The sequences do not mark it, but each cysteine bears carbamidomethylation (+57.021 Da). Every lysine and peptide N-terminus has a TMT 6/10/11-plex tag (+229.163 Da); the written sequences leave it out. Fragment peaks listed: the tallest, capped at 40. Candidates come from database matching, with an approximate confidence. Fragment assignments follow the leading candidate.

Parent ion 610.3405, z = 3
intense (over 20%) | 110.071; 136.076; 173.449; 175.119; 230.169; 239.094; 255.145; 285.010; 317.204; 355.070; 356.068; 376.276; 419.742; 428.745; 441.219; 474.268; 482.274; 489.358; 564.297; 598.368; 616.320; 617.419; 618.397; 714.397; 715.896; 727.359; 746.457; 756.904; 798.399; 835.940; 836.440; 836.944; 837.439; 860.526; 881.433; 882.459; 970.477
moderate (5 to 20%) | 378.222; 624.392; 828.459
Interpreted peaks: y1 = 376.276, y4 = 617.419, cleaved tag = 230.169, y2 = 489.358, y5 = 746.457, b7 = 970.477, b3 = 564.297, b4 = 727.359, b5 = 798.399, immonium Y = 136.076, b6-H2O = 881.433
Best match: GYNYATALEGALK
Match confidence: high, 90%
Calculated mass: 1828.0136 Da; Precursor error: -7.6 ppm; Matched intensity: 30%; Bonds covered: 8 of 12

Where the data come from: In terms of species, the sample is from Arabidopsis thaliana. Experimental condition: material: seedling. Protease used: trypsin. The instrument was Q Exactive, and the fragmentation method was HCD.